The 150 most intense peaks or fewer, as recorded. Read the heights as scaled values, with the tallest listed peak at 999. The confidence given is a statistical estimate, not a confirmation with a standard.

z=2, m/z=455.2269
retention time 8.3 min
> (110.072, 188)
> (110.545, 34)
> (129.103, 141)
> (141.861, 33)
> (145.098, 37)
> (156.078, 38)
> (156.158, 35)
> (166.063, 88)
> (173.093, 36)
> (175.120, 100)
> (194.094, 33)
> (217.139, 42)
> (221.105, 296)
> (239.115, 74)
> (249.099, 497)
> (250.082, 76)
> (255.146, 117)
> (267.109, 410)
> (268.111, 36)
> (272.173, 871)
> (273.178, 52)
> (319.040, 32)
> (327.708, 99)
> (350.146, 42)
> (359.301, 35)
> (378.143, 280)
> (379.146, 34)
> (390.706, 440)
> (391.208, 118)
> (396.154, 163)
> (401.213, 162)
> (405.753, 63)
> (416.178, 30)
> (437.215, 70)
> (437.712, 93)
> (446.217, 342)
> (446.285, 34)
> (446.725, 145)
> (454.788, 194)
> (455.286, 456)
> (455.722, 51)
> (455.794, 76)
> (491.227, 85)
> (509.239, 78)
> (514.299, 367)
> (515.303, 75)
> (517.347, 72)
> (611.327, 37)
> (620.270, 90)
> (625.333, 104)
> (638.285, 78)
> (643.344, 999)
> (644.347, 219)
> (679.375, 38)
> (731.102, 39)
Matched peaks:
175.12	y(1)
272.17	y(2)
401.21	y(3)
514.30	y(4)
643.34	y(5)
390.71	y(6)++
267.11	b(2)
396.15	b(3)
509.24	b(4)
638.29	b(5)
255.15	y(2)-NH3
625.33	y(5)-H2O
249.10	b(2)-H2O
378.14	b(3)-H2O
491.23	b(4)-H2O
620.27	b(5)-H2O
239.12	a(2)
446.22	p-H2O++
110.07	immonium H
268.11	b(2) isotope
273.18	y(2) isotope
379.15	b(3)-H2O isotope
391.21	y(6)++ isotope
515.30	y(4) isotope
644.35	y(5) isotope
Best candidate: EHELEPR (99%)
PTMs: none; Calculated monoisotopic mass: 908.4352 Da; Mass error: +4.5 ppm; Backbone bonds with an ion: 6 of 6; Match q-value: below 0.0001; Residues whose order the peaks leave open: none

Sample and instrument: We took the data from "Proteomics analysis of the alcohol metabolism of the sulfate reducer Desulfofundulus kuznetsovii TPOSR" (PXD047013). The sample is from Desulfofundulus sp. TPOSR. Conditions of this sample: strain: TPOSR (DSM 110707); genome: GCF_011393055.1; material: cells; treatment: lactate (20 mM) as electron donor; time: mid-exponential phase. Proteolysis was carried out with trypsin. Acquisition: HCD on Orbitrap Exploris 480.